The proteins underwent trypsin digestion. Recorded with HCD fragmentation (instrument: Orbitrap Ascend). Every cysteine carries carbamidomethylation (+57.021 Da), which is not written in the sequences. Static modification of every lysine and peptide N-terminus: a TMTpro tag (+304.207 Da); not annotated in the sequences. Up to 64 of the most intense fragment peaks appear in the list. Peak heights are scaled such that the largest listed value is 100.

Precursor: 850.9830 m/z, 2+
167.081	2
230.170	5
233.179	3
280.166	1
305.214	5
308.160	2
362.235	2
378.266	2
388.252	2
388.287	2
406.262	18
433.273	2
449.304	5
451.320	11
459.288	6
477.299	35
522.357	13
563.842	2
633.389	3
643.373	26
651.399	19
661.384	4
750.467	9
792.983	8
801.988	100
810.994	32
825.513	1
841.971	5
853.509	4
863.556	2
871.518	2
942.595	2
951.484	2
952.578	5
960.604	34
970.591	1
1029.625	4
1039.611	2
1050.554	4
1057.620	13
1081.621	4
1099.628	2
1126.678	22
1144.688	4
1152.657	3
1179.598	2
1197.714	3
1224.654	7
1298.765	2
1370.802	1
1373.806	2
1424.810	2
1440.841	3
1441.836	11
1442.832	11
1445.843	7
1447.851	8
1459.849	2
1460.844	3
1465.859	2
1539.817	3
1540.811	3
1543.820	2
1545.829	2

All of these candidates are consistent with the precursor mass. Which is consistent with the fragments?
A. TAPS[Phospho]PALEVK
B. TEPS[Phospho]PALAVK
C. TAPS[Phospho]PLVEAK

The peptide is TAPS[Phospho]PLVEAK (C). b and y ions matched to peaks: 6 for A, 2 for B and 12 for C.

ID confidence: probable
Annotation:
m/z 451.320: y1
m/z 522.357: y2
m/z 651.399: y3
m/z 750.467: y4
m/z 863.556: y5
m/z 960.604: y6
m/z 1224.654: y8
m/z 406.262: b1
m/z 477.299: b2
m/z 951.484: b6
m/z 1050.554: b7
m/z 1179.598: b8
m/z 633.389: y3-H2O
m/z 942.595: y6-H2O
m/z 1029.625: y7-H3PO4
m/z 1126.678: y8-H3PO4
m/z 563.842: y8-H3PO4++
m/z 1197.714: y9-H3PO4
m/z 459.288: b2-H2O
m/z 643.373: b4-H3PO4
m/z 853.509: b6-H3PO4
m/z 952.578: b7-H3PO4
m/z 1081.621: b8-H3PO4
m/z 1152.657: b9-H3PO4
m/z 378.266: a1
m/z 449.304: a2
m/z 801.988: parent-H3PO4++
m/z 841.971: parent-H2O++
m/z 305.214: whole tag